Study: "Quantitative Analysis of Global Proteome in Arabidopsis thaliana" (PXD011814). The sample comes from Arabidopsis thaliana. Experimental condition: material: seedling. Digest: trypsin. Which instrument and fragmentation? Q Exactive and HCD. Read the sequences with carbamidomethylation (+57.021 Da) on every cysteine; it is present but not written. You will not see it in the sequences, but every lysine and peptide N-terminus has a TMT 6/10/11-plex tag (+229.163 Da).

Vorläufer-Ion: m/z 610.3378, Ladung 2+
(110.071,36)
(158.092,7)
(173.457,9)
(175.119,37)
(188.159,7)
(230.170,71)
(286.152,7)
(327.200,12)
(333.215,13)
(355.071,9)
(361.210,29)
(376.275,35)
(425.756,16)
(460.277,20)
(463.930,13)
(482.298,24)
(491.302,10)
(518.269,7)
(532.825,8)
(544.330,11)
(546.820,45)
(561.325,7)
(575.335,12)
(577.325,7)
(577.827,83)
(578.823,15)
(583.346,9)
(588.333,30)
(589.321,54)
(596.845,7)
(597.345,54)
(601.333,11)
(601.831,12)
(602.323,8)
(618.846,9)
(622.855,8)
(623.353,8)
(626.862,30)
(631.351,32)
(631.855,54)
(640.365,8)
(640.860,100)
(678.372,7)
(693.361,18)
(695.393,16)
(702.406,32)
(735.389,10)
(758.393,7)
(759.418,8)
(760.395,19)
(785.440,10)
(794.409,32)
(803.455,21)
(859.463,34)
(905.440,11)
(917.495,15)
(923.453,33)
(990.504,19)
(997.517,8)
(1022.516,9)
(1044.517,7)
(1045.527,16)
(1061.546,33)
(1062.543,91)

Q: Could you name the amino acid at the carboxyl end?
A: Arginine, R.

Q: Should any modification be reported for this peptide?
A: None.

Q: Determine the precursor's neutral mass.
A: 1218.661 Da, where the mass equals 2 times (m/z − 1.00728).

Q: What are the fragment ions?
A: 175.119 y1, 518.269 y4, 631.351 y5, 760.395 y6, 859.463 y7, 361.210 b1, 460.277 b2, 589.321 b3, 702.406 b4, 803.455 b5, 917.495 b6, 158.092 y1-NH3, 286.152 y2-NH3, 785.440 b5-H2O, 333.215 a1, 561.325 a3, 601.333 parent-H2O++, 230.170 intact tag, 601.831 parent-H2O++ iso1

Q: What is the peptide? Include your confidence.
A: MVELTNQR
Chance of being right: 0.99
Other contenders: n/a

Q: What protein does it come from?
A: Multiple organellar RNA editing factor 6, mitochondrial (MORF6, O82169), residues 204 to 211 (other genes whose proteins hold it: 1).

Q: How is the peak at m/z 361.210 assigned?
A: The peak at m/z 361.210 is the ion b1, which here means the first residue (M), charge 1+.

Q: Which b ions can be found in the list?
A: b1, b2, b3, b4, b5 and b6.

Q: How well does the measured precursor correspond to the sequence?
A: Theoretical m/z 610.3369; mass error +1.4 ppm.